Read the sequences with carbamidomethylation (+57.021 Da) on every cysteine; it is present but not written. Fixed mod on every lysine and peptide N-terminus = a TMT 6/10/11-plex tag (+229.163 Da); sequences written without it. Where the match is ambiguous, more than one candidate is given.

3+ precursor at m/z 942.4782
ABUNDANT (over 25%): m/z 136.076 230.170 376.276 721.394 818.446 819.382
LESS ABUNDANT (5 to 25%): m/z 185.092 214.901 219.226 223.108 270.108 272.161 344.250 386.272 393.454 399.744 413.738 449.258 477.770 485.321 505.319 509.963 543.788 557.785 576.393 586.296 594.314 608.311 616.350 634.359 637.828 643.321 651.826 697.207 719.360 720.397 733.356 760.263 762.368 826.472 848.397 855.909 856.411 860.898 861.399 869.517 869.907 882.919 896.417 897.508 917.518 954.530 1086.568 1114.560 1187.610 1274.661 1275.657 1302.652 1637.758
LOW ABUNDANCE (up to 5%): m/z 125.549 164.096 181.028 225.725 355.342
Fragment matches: Imm-Y at 136.076; internal PS at 185.092; intact tag at 230.170; internal TAV at 272.161; y1 at 376.276; b1 at 386.272; b6++ at 413.738; b7++ at 449.258; b8++ at 477.770; y2 at 505.319; b9++ at 557.785; b10++ at 608.311; y3-H2O at 616.350; y3 at 634.359; b11++ at 651.826; y4 at 721.394; b12++ at 733.356; y5 at 818.446; b14++ at 819.382; b6 at 826.472; b15-H2O++ at 860.898; b15-NH3++ at 861.399; a7 at 869.517; b15++ at 869.907; b16-H2O++ at 896.417; b7 at 897.508; y6 at 917.518; b8 at 954.530; a9 at 1086.568; b9 at 1114.560; b11 at 1302.652; b14 at 1637.758
First choice: RPGASQAGCTSYGDTAVVPSEEK, probability 0.99
Modified residues: only the fixed ones | Mass error: +2.1 ppm | Matched intensity: 71% | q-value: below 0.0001 | Source protein: Rho GTPase-activating protein 32 (Arhgap32, Q811P8) | Location: 1063-1085 | Protein's organism: Mus musculus | Precursor neutral mass: 2824.413 Da | Order not fixed by the main ion series: P2-Q6, G13-D14, A16-V17

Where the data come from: The sample originates from Mus musculus. Recorded for this sample: material: spinal cord, Triton X-100 insoluble fraction; extract: 0.5% Triton X-100 insoluble fraction. Proteolysis was carried out with trypsin. The data come from Orbitrap Fusion Lumos.